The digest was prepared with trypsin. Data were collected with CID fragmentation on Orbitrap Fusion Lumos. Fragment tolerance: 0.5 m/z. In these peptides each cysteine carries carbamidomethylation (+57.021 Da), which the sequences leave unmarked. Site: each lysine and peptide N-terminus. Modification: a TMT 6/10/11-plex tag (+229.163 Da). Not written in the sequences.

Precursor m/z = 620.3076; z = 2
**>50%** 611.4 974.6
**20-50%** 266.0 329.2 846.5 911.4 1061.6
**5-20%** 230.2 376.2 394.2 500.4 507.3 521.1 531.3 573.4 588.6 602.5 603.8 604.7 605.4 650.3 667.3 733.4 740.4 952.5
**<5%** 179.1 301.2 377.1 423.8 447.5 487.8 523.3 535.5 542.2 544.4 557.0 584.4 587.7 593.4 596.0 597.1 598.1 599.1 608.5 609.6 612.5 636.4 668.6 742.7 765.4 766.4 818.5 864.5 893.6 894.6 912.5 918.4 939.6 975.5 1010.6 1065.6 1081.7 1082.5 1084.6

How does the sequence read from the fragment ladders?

The 2+ precursor at m/z 620.3076 corresponds to a neutral mass of 1238.601 Da.

The y ions, taken from the C-terminus, build up from water plus a proton (19.018):
y1 179.1: +160.1 = C(+57.02)
y2 266.0: +86.9 = S
y3 394.2: +128.2 = Q
y4 507.3: +113.1 = L/I
y5 667.3: +160.0 = C(+57.02)
y7 911.4: +244.1 = a gap (could be D + E, or F + P, or L/I + M, or M(+15.99) + P, in either order)
MH+ minus the last y ion: 328.2 = V with the terminal +229.16

b series | from N-terminus | start H+ (1.007):
b1 329.2: +328.2 = V with the terminal +229.16
b3 573.4: +244.2 = a gap (could be D + E, or F + P, or L/I + M, or M(+15.99) + P, in either order)
b4 733.4: +160.0 = C(+57.02)
b5 846.5: +113.1 = L/I
b6 974.6: +128.1 = Q
b7 1061.6: +87.0 = S
MH+ - H2O - last b ion: 160.0 = C(+57.02)

Partial sequence: V(244.2 Da)CLQSC. Mass does not tell L from I, so L stands for either.

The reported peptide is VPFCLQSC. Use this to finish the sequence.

PF weighs 244.121, for the gap of 244.2.
Whole peptide: calculated 1238.599 Da, measured 1238.601.

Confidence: 99%
Annotated peaks:
* 611.4 = parent-H2O²⁺
* 974.6 = b6
* 911.4 = y7
* 329.2 = b1
* 266.0 = y2
* 846.5 = b5
* 1061.6 = b7
* 733.4 = b4
* 667.3 = y5
* 573.4 = b3
* 650.3 = y5-NH3
* 394.2 = y3
* 376.2 = y3-H2O
* 507.3 = y4
* 301.2 = a1
* 818.5 = a5
* 179.1 = y1
* 975.5 = b6 isotope
* 912.5 = y7 isotope